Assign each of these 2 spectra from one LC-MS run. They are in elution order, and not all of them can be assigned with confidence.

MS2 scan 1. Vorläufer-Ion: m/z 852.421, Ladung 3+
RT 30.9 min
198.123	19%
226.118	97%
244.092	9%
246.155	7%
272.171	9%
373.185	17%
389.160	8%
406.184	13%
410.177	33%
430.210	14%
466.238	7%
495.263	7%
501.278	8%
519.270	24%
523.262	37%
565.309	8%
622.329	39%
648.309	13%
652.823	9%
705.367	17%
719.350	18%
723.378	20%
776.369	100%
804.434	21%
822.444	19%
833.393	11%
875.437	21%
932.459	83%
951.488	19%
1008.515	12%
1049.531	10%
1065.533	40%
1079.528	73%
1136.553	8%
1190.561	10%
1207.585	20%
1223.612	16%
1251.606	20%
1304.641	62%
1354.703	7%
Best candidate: [Carbamidomethyl]-TNHLVTVEGGWPQFGVGAEIC[Carbamidomethyl]AR (0.55); TNH[Carbamidomethyl]LVTVEGGWPQFGVGAEIC[Carbamidomethyl]AR (0.20)
The fragments leave the site open.
Ion assignments for the first candidate: 776.369: y7, 226.118: internal-PQ, 932.459: y9, 1079.528: y10, 1304.641: y12, 1065.533: b10, 622.329: b5, 523.262: b4, 410.177: b3, 519.270: y4, 875.437: y8, 804.434: b7-H2O, 1207.585: y11, 723.378: b6, 1251.606: b11, 198.123: internal-PQ-CO, 951.488: b8, 822.444: b7, 719.350: y6, 373.185: internal-PQF, 705.367: b6-H2O, 1223.612: a11, 430.210: internal-PQFG, 648.309: y5, 406.184: y3, 1008.515: b9, 1190.561: y11-NH3, 652.823: y12(2+), 244.092: internal-EGG, 389.160: y3-NH3, 246.155: y2, 495.263: a4

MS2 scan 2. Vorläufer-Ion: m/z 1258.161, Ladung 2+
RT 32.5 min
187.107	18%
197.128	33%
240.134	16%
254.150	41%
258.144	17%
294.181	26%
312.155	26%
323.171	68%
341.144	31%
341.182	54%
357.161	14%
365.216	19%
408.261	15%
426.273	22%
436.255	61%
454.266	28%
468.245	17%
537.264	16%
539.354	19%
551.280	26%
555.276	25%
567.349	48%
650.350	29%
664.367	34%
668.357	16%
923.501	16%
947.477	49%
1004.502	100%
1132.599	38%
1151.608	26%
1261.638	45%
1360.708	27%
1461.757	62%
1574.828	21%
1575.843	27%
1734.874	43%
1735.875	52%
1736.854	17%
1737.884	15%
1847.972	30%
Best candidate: DVPVGSIIC[Carbamidomethyl]ITVEKPQDIE[Carbamidomethyl]AFK (0.75)
Ion assignments: 1004.502: y8, 1461.757: y12, 341.182: internal-PVGS, 1735.875: y14+i, 567.349: internal-PVGSII, 1261.638: y10, 1734.874: y14, 254.150: internal-PVG, 1132.599: y9, 664.367: y5, 197.128: internal-VP, 341.144: internal-PQD, 650.350: b7-H2O, 454.266: internal-VEKP, 1360.708: y11, 1575.843: y13+i, 551.280: y4, 312.155: b3, 294.181: y2, 555.276: b6, 1574.828: y13, 365.216: y3, 187.107: a2, 258.144: internal-EK, 468.245: b5, 537.264: b6-H2O, 240.134: internal-EK-H2O, 668.357: b7

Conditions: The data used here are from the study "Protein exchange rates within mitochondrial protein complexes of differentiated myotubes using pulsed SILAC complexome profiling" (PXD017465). organism=Mus musculus. Differentiated mouse C2C12 myotubes were pulse-labelled with heavy SILAC amino acids for 6 or 7 hours. Mitochondrial complexes were separated by blue native PAGE and the gel was cut into 48 slices, to measure protein exchange rates within mitochondrial complexes. Mitochondria isolated, digitonin-solubilised, blue native PAGE, 48 gel slices, in-gel trypsin digestion, LC-MS/MS on Q Exactive, MaxQuant iBAQ. The peptides result from digestion with trypsin. The instrument was Q Exactive, and the fragmentation method was HCD.